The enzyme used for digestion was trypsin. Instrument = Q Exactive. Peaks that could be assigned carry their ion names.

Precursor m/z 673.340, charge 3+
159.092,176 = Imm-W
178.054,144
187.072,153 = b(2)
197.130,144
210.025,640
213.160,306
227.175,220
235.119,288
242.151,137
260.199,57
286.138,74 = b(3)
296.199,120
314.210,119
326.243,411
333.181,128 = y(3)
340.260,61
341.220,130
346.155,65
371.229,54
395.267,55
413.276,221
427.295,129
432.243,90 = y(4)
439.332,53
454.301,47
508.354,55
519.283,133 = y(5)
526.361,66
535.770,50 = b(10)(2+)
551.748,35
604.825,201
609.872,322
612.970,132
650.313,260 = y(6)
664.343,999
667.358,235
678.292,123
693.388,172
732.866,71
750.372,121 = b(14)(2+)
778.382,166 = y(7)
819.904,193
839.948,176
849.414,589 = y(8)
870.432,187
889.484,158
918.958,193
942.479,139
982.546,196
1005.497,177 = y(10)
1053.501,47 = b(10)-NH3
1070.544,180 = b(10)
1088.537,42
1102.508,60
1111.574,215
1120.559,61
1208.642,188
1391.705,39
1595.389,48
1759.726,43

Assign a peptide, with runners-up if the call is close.
GEVIKGWDQGVAQMSVGEK
Confidence in the match: 99%

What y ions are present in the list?
y3, y4, y5, y6, y7, y8 and y10.